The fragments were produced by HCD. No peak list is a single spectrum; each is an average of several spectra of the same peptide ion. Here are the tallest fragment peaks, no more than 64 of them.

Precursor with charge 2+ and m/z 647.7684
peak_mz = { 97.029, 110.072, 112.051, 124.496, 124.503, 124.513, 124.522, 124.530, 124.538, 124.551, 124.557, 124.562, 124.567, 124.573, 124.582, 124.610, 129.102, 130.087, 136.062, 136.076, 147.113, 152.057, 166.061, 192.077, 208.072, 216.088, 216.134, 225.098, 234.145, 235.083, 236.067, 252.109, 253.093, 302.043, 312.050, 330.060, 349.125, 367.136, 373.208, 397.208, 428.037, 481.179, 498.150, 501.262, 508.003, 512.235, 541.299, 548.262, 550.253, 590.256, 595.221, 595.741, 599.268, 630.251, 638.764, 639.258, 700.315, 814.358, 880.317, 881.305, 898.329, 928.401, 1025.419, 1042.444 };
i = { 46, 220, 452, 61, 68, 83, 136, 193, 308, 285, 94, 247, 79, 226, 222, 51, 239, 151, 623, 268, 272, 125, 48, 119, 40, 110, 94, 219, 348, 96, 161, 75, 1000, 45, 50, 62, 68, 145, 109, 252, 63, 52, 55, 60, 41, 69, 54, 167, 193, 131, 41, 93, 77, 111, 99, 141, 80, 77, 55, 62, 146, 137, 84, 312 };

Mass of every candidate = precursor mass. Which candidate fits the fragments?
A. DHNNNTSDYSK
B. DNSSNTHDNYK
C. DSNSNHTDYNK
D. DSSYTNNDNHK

A (DHNNNTSDYSK). Matched b and y ions per candidate: 15 for A, 2 for B, 2 for C and 2 for D.

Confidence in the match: 99%
Fragment matches: b2 253.093, y2 234.145, y9 1042.444, y1 147.113, immonium Y 136.076, y3 397.208, y1-H2O 129.102, immonium H 110.072, a2 225.098, y1-NH3 130.087, b8 898.329, b3 367.136, p-NH3²⁺ 639.258, y8 928.401, y10²⁺ 590.256, p-H2O²⁺ 638.764, b2-H2O 235.083, y2-H2O 216.134, y9-NH3 1025.419, y6 700.315, y5 599.268, y7 814.358, int. HN 252.109, y4 512.235, b3-H2O 349.125, b8-NH3 881.305, b8-H2O 880.317, b4 481.179, b5 595.221